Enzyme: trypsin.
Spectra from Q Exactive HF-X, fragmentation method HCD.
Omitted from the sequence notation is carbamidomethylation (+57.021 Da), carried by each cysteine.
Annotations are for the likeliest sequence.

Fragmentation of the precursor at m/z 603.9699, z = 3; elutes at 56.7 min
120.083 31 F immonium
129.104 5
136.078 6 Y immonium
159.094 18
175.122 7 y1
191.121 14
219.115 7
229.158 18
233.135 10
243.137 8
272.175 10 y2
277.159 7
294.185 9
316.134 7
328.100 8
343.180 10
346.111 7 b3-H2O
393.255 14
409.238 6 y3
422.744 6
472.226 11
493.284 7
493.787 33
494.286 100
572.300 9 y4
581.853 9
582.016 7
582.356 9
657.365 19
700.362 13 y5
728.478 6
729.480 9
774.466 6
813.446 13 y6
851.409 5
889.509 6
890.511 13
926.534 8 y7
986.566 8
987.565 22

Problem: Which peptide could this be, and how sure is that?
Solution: {"ESM(ox)FMEIIIQYHPR": 0.90, "ESMFM(ox)EIIIQYHPR": 0.05}
The site of the modification is ambiguous.

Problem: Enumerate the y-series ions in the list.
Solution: y1, y2, y3, y4, y5, y6 and y7.